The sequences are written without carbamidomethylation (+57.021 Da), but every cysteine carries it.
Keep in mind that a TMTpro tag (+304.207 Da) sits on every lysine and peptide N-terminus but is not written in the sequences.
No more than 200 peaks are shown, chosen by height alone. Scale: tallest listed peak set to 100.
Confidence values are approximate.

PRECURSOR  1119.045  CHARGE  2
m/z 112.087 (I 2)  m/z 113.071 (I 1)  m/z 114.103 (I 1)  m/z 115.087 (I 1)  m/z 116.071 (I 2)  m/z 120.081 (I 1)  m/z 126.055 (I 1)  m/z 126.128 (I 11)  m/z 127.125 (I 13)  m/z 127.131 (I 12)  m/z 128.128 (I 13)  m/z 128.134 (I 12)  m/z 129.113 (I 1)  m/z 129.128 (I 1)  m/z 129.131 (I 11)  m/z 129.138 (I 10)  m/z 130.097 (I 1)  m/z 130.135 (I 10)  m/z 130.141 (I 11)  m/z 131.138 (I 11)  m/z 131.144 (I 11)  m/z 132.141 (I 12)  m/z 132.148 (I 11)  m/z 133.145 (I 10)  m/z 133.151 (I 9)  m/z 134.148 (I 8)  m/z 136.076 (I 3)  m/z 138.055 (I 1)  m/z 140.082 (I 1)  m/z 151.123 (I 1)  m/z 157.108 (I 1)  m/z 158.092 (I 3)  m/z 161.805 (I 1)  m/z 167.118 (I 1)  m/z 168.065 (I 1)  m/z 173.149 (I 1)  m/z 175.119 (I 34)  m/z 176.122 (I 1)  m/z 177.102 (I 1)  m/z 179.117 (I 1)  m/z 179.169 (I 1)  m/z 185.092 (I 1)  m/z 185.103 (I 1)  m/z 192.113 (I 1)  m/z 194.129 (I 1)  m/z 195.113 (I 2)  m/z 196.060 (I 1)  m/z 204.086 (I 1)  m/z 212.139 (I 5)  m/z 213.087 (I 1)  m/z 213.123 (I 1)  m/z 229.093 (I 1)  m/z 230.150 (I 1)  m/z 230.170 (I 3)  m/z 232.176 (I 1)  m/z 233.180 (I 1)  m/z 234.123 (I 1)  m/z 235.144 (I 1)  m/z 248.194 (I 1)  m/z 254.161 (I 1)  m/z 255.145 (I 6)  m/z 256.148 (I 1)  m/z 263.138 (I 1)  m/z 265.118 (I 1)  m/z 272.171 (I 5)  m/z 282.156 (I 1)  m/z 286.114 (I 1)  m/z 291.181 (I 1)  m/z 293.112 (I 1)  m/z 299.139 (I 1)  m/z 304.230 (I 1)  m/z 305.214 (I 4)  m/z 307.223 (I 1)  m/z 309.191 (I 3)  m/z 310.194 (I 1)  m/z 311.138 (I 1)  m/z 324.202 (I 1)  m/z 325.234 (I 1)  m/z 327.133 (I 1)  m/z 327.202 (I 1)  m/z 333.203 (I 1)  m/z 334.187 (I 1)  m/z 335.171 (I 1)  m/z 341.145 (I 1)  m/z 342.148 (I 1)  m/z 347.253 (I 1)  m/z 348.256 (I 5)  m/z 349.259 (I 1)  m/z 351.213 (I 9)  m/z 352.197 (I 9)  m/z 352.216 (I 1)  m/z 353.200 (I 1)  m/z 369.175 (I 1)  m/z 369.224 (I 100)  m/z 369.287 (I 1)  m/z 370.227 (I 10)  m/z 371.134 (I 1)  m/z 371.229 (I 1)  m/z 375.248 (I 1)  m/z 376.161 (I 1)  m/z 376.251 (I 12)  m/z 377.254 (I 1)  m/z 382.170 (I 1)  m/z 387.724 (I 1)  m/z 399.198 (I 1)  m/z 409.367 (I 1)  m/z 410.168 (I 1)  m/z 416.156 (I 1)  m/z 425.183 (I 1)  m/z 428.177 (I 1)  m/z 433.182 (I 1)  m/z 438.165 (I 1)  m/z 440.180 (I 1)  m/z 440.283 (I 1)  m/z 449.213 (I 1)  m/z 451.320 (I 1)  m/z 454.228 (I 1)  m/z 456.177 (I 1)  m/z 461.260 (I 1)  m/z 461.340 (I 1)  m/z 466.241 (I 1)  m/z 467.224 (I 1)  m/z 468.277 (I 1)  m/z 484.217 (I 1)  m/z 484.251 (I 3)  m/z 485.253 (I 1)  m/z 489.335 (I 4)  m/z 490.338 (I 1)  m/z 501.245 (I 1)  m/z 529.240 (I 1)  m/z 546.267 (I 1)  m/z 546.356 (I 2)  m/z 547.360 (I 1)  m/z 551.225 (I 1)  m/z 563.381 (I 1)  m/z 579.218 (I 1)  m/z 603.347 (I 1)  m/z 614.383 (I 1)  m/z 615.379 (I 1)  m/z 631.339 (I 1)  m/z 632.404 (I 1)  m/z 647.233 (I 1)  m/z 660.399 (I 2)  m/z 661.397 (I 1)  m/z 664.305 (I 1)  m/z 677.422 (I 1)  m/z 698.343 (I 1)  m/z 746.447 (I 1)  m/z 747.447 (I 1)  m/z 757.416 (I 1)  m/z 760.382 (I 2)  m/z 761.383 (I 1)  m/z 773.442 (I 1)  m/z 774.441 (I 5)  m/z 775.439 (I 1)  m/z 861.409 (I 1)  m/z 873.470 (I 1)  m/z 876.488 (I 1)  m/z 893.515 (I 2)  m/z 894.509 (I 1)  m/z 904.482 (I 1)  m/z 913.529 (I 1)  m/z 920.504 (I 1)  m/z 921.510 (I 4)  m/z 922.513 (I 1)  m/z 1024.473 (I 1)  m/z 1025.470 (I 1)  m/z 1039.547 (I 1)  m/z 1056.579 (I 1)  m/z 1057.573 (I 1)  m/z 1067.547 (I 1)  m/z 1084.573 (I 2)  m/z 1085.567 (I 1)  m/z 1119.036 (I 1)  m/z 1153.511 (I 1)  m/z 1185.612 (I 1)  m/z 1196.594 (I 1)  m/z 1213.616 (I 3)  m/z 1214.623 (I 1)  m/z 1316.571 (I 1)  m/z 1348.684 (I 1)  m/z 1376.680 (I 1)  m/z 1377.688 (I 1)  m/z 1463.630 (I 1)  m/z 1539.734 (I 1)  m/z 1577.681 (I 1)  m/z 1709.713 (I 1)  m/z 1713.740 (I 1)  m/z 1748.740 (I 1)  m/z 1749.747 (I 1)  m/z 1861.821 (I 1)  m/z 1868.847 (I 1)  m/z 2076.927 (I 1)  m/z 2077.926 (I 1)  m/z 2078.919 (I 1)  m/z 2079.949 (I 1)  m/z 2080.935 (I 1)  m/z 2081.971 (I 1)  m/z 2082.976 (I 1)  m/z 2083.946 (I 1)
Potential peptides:
1. ALGNNFYEYYVDDPPR | confident, 99%
Explained intensity: 88%; Bond coverage: 14 of 15; Source protein: GTP cyclohydrolase 1 feedback regulatory protein (GCHFR, P30047)
What each peak is: [(112.087, "R-NH3 immonium"), (120.081, "F immonium"), (126.128, "tag reporter"), (127.125, "tag reporter"), (127.131, "tag reporter"), (128.128, "tag reporter"), (128.134, "tag reporter"), (129.113, "R immonium"), (129.128, "tag reporter"), (129.131, "tag reporter"), (129.138, "tag reporter"), (130.135, "tag reporter"), (130.141, "tag reporter"), (131.138, "tag reporter"), (131.144, "tag reporter"), (132.141, "tag reporter"), (132.148, "tag reporter"), (133.145, "tag reporter"), (133.151, "tag reporter"), (134.148, "tag reporter"), (136.076, "Y immonium"), (157.108, "y1-H2O"), (158.092, "y1-NH3"), (167.118, "internal PP-CO"), (175.119, "y1"), (176.122, "y1 isotope"), (185.092, "internal DP-CO"), (195.113, "internal PP"), (213.087, "internal DP"), (229.093, "internal NN"), (235.144, "internal YV-CO"), (254.161, "y2-H2O"), (255.145, "y2-NH3"), (256.148, "y2-NH3 isotope"), (263.138, "internal YV"), (265.118, "internal YE-CO"), (272.171, "y2"), (286.114, "internal GNN"), (293.112, "internal YE"), (299.139, "internal YY-CO"), (305.214, "intact tag"), (311.138, "internal FY"), (327.133, "internal YY"), (348.256, "a1"), (349.259, "a1 isotope"), (351.213, "y3-H2O"), (352.197, "y3-NH3"), (352.216, "y3-H2O isotope"), (353.200, "y3-NH3 isotope"), (369.224, "y3"), (370.227, "y3 isotope"), (371.229, "y3 2nd isotope"), (376.161, "internal NNF"), (376.251, "b1"), (377.254, "b1 isotope"), (399.198, "internal LGNN"), (425.183, "internal NFY"), (433.182, "internal GNNF"), (438.165, "internal YEY-H2O"), (440.180, "internal FYE"), (456.177, "internal YEY"), (461.340, "a2"), (466.241, "y4-H2O"), (467.224, "y4-NH3"), (484.251, "y4"), (485.253, "y4 isotope"), (489.335, "b2"), (490.338, "b2 isotope"), (546.356, "b3"), (547.360, "b3 isotope"), (632.404, "a4"), (660.399, "b4"), (661.397, "b4 isotope"), (698.343, "y6"), (746.447, "a5"), (747.447, "a5 isotope"), (757.416, "b5-NH3"), (774.441, "b5"), (775.439, "b5 isotope"), (861.409, "y7"), (893.515, "a6"), (904.482, "b6-NH3"), (921.510, "b6"), (922.513, "b6 isotope"), (1024.473, "y8"), (1025.470, "y8 isotope"), (1056.579, "a7"), (1057.573, "a7 isotope"), (1067.547, "b7-NH3"), (1084.573, "b7"), (1085.567, "b7 isotope"), (1153.511, "y9"), (1196.594, "b8-NH3"), (1213.616, "b8"), (1214.623, "b8 isotope"), (1316.571, "y10"), (1348.684, "a9"), (1376.680, "b9"), (1377.688, "b9 isotope"), (1539.734, "b10"), (1577.681, "y12"), (1748.740, "y14"), (1749.747, "y14 isotope"), (1861.821, "y15")]

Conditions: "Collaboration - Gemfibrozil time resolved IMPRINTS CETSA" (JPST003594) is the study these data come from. Sample origin: Homo sapiens. Conditions of this sample: strain: PC3; fraction: 8. The protease here was trypsin. The instrument was Q Exactive, and the fragmentation method was HCD.